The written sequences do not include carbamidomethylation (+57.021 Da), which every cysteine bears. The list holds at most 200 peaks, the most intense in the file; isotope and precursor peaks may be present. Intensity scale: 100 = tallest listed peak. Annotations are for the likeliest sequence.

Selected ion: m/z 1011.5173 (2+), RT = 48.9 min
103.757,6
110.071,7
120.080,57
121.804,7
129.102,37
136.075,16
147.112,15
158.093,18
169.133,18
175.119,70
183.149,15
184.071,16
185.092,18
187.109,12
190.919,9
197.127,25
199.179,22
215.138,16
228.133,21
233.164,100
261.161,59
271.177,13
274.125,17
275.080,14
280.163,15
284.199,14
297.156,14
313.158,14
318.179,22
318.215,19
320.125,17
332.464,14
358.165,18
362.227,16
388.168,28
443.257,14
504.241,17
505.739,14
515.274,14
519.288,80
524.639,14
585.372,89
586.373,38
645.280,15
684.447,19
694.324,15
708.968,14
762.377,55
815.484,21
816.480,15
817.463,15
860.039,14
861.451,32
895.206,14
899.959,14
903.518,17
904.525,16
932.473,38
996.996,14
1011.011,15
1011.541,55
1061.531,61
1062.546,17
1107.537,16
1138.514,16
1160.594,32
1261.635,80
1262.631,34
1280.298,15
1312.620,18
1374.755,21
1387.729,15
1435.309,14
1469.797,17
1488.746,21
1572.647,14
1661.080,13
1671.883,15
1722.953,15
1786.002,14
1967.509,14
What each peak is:
a2+ 233.164
y13+ 1261.635
y5+ 519.288
y1+ 175.119
y11+ 1061.531
b2+ 261.161
Imm-F 120.080
y8+ 762.377
y10+ 932.473
y13+ M+1 1262.631
y12+ 1160.594
y9+ 861.451
internal LCN 388.168
internal LT-H2O 197.127
internal NL 228.133
y15+ 1488.746
y1-NH3+ 158.093
internal LC 274.125
internal LT 215.138
internal CN 275.080
internal SV 187.109
Hits:
  FILCNLTVEAVGADSASVR (0.99)
Mods: only the fixed ones
Molecular formula: C87H144N24O29S
Calculated monoisotopic mass: 2021.0252 Da
Mass error: -2.5 ppm
Precursor neutral mass: 2021.020 Da

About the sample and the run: The spectra were recorded with HCD fragmentation. The peptides are synthetic standards.